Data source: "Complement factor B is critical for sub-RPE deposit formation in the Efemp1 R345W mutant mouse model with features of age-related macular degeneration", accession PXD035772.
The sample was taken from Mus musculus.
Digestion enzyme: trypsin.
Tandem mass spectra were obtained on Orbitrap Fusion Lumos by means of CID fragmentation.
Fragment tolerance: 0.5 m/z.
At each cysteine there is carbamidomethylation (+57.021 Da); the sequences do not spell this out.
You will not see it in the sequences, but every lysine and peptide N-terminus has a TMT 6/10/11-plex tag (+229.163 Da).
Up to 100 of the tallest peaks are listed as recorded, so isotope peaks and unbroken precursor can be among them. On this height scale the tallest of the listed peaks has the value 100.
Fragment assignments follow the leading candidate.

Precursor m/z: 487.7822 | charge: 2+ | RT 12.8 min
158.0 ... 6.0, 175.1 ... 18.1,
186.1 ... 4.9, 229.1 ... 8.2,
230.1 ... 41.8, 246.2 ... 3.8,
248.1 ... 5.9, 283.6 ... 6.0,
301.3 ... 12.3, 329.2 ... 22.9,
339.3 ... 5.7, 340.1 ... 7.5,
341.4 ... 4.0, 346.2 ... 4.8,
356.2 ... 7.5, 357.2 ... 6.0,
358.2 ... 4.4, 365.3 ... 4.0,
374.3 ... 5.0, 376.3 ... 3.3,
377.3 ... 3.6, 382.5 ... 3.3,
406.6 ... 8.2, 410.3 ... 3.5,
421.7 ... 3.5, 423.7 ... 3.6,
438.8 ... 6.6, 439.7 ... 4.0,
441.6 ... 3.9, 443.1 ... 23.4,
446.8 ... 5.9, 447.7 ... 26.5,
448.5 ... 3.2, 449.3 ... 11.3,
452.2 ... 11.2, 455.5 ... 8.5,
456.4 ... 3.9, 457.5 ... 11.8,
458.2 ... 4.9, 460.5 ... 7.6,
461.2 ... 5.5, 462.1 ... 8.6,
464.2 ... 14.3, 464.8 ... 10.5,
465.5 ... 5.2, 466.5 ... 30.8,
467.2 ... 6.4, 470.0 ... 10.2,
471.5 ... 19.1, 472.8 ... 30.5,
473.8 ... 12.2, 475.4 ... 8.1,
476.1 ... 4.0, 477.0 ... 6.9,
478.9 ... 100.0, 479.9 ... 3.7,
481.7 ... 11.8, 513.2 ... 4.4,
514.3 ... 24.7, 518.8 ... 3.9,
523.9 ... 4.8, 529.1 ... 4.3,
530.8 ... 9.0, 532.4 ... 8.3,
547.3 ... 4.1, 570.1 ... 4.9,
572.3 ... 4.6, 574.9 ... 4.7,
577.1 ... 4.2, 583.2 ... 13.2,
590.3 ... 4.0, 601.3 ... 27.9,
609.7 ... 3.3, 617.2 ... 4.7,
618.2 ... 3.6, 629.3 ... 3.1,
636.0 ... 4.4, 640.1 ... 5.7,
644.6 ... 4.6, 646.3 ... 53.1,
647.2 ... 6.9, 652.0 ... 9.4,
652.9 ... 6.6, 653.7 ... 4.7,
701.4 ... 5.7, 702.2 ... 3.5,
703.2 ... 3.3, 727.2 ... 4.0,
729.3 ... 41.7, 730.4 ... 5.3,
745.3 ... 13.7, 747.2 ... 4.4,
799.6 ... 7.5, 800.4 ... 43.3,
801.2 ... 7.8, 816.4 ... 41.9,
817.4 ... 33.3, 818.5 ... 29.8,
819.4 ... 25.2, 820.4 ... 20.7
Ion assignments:
175.1	y1
246.2	y2
461.2	y4
646.3	y6
329.2	b1
514.3	b3
601.3	b4
729.3	b5
800.4	b6
158.0	y1-NH3
229.1	y2-NH3
356.2	y3-H2O
583.2	b4-H2O
301.3	a1
478.9	p-H2O++
647.2	y6 13C
730.4	b5 13C
801.2	b6 13C
Interpretation: VNASQAR 0.99
Formula: C37[13C]4H72N13[15N]O13; Precursor mass error: -1.0 ppm; Explained intensity: 35%; Bonds covered: 5 of 6; From protein: F-box/LRR-repeat protein 4 (Fbxl4, Q8BH70); Taxon: Mus musculus; Measured neutral mass: 973.550 Da; Residues the ladder does not order: N2-A3